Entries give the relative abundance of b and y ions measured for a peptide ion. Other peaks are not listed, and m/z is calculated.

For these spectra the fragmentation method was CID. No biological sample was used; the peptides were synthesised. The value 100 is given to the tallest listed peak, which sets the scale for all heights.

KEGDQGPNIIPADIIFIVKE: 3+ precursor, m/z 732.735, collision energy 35
276.16, 6 <y2>
374.73, 1 <y6²⁺>
375.22, 3 <y3>
430.19, 3 <b4>
470.23, 20 <b9²⁺>
488.31, 4 <y4>
526.77, 31 <b10²⁺>
558.25, 3 <b5>
572.83, 43 <y10²⁺>
575.30, 2 <b11²⁺>
610.82, 2 <b12²⁺>
615.27, 2 <b6>
629.38, 4 <y11²⁺>
635.38, 9 <y5>
668.33, 5 <b13²⁺>
712.33, 1 <b7>
748.46, 4 <y6>
781.41, 10 <b15²⁺>
791.47, 1 <y14²⁺>
826.37, 3 <b8>
854.95, 8 <b16²⁺>
861.54, 2 <y7>
884.01, 2 <y16²⁺>
911.49, 18 <b17²⁺>
939.45, 20 <b9>
941.52, 2 <y17²⁺>
961.03, 100 <b18²⁺>
970.03, 1 <y18²⁺>
976.57, 4 <y8>
1025.07, 47 <b19²⁺>
1034.55, 1 <y19²⁺>
1047.61, 2 <y9>
1052.54, 34 <b10>
1144.66, 81 <y10>
1257.75, 2 <y11>

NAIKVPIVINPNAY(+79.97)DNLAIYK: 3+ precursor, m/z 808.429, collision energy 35
299.17, 2 <b3>
310.18, 10 <y2>
368.74, 3 <b7²⁺>
418.73, 2 <y7²⁺>
423.26, 4 <y3>
427.27, 1 <b4>
474.82, 3 <b9²⁺>
494.30, 4 <y4>
526.33, 5 <b5>
531.84, 6 <b10²⁺>
575.76, 2 <y9²⁺>
580.36, 12 <b11²⁺>
607.38, 2 <y5>
623.39, 2 <b6>
632.78, 3 <y10²⁺>
637.39, 4 <b12²⁺>
672.90, 21 <b13²⁺>
681.31, 100 <y11²⁺>
721.42, 6 <y6>
736.47, 8 <b7>
738.33, 33 <y12²⁺>
794.87, 6 <y13²⁺>
835.54, 18 <b8>
836.45, 10 <y7>
844.41, 3 <y14²⁺>
900.95, 2 <y15²⁺>
948.62, 24 <b9>
949.48, 17 <y16²⁺>
965.50, 5 <b17²⁺>
999.01, 2 <y17²⁺>
1001.01, 5 <b18²⁺>
1057.56, 19 <b19²⁺>
1062.67, 41 <b10>
1079.48, 6 <y8>
1119.60, 5 <y19²⁺>
1139.09, 3 <b20²⁺>
1150.52, 12 <y9>
1155.12, 1 <y20²⁺>
1264.56, 2 <y10>
1344.80, 2 <b13>
1361.61, 11 <y11>
1475.66, 2 <y12>

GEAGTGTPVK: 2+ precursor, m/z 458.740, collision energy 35
147.11, 5 <y1>
187.07, 53 <b2>
246.18, 4 <y2>
258.11, 29 <b3>
301.68, 1 <y6²⁺>
315.13, 11 <b4>
343.23, 57 <y3>
365.71, 15 <y8²⁺>
416.18, 44 <b5>
430.23, 4 <y9²⁺>
444.28, 13 <y4>
473.20, 5 <b6>
501.30, 81 <y5>
574.25, 17 <b7>
602.35, 28 <y6>
659.37, 66 <y7>
671.30, 2 <b8>
730.41, 100 <y8>
770.37, 11 <b9>

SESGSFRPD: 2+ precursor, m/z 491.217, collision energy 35
217.08, 41 <b2>
231.10, 21 <y2>
304.11, 8 <b3>
361.14, 2 <b4>
376.17, 1 <b7²⁺>
383.18, 8 <y7²⁺>
387.20, 10 <y3>
424.70, 6 <b8²⁺>
448.17, 11 <b5>
534.27, 19 <y4>
595.24, 3 <b6>
621.30, 16 <y5>
678.32, 25 <y6>
751.34, 30 <b7>
765.35, 100 <y7>
848.39, 2 <b8>

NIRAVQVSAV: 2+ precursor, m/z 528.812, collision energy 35
189.12, 4 <y2>
228.13, 3 <b2>
276.16, 12 <y3>
277.67, 1 <b5²⁺>
341.70, 2 <b6²⁺>
375.22, 11 <y4>
384.24, 6 <b3>
391.24, 4 <b7²⁺>
434.75, 12 <b8²⁺>
455.27, 14 <b4>
470.27, 100 <b9²⁺>
503.28, 9 <y5>
554.34, 13 <b5>
673.39, 2 <y7>
682.40, 19 <b6>
781.47, 40 <b7>
829.49, 5 <y8>
868.50, 17 <b8>
939.54, 9 <b9>

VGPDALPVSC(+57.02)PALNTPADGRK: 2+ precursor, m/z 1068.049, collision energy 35
360.24, 13 <y3>
369.18, 3 <b4>
440.21, 2 <b5>
475.26, 1 <y4>
553.30, 11 <b6>
643.35, 17 <y6>
650.35, 3 <b7>
693.84, 3 <y13²⁺>
744.40, 9 <y7>
749.42, 4 <b8>
791.90, 38 <y15²⁺>
836.45, 2 <b9>
848.45, 10 <y16²⁺>
858.44, 11 <y8>
883.96, 50 <y17²⁺>
941.48, 2 <y18²⁺>
971.53, 7 <y9>
990.00, 18 <y19²⁺>
995.00, 4 <b20²⁺>
996.48, 8 <b10>
1018.52, 7 <y20²⁺>
1042.56, 3 <y10>
1139.62, 33 <y11>
1164.57, 3 <b12>
1277.66, 5 <b13>
1299.65, 11 <y12>
1386.68, 21 <y13>
1391.70, 4 <b14>
1485.75, 3 <y14>
1492.75, 4 <b15>
1582.80, 100 <y15>
1695.88, 4 <y16>
1766.92, 1 <y17>
1775.86, 12 <b18>

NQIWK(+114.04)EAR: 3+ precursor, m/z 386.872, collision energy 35
175.12, 2 <y1>
243.11, 20 <b2>
246.16, 9 <y2>
309.17, 28 <y4²⁺>
356.19, 18 <b3>
375.20, 100 <y3>
402.21, 27 <y5²⁺>
457.23, 4 <b6²⁺>
458.75, 66 <y6²⁺>
492.75, 7 <b7²⁺>
522.78, 34 <y7²⁺>
542.27, 7 <b4>
617.34, 3 <y4>

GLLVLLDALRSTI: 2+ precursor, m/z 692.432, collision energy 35
233.15, 1 <y2>
284.20, 4 <b3>
320.18, 14 <y3>
383.27, 5 <b4>
388.22, 1 <y7²⁺>
476.28, 29 <y4>
496.35, 5 <b5>
501.30, 5 <y9²⁺>
532.84, 42 <b10²⁺>
550.84, 8 <y10²⁺>
576.36, 4 <b11²⁺>
589.37, 18 <y5>
607.38, 19 <y11²⁺>
609.43, 23 <b6>
626.88, 82 <b12²⁺>
660.40, 22 <y6>
663.92, 100 <y12²⁺>
724.46, 4 <b7>
775.43, 10 <y7>
795.50, 12 <b8>
888.51, 4 <y8>
908.58, 30 <b9>
1001.60, 6 <y9>
1064.68, 39 <b10>
1100.67, 12 <y10>
1151.71, 10 <b11>
1252.76, 4 <b12>

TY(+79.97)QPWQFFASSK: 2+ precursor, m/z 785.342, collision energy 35
321.18, 4 <y3>
345.08, 23 <b2>
392.21, 5 <y4>
473.14, 34 <b3>
500.75, 2 <y8²⁺>
539.28, 10 <y5>
613.30, 5 <y10²⁺>
686.35, 19 <y6>
756.28, 9 <b5>
814.41, 14 <y7>
884.33, 8 <b6>
1000.49, 5 <y8>
1031.40, 5 <b7>
1097.54, 100 <y9>
1178.47, 5 <b8>
1225.60, 29 <y10>
1249.51, 4 <b9>
1336.54, 2 <b10>

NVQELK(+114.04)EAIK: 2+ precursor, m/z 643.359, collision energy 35
214.12, 8 <b2>
260.20, 16 <y2>
331.23, 19 <y3>
342.18, 28 <b3>
351.71, 1 <y5²⁺>
460.28, 50 <y4>
471.22, 32 <b4>
472.77, 1 <y7²⁺>
478.25, 2 <b7²⁺>
513.76, 4 <b8²⁺>
536.80, 38 <y8²⁺>
570.31, 2 <b9²⁺>
584.30, 19 <b5>
586.34, 100 <y9²⁺>
702.41, 58 <y5>
815.50, 56 <y6>
826.44, 27 <b6>
944.54, 77 <y7>
955.48, 16 <b7>
1026.52, 26 <b8>
1072.60, 44 <y8>
1139.61, 60 <b9>

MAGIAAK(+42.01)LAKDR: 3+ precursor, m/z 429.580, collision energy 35
175.12, 8 <y1>
203.08, 9 <b2>
260.11, 2 <b3>
373.19, 3 <b4>
418.24, 1 <y3>
422.26, 2 <y7²⁺>
457.77, 23 <y8²⁺>
514.32, 4 <y9²⁺>
542.83, 100 <y10²⁺>
556.81, 1 <b11²⁺>
578.35, 37 <y11²⁺>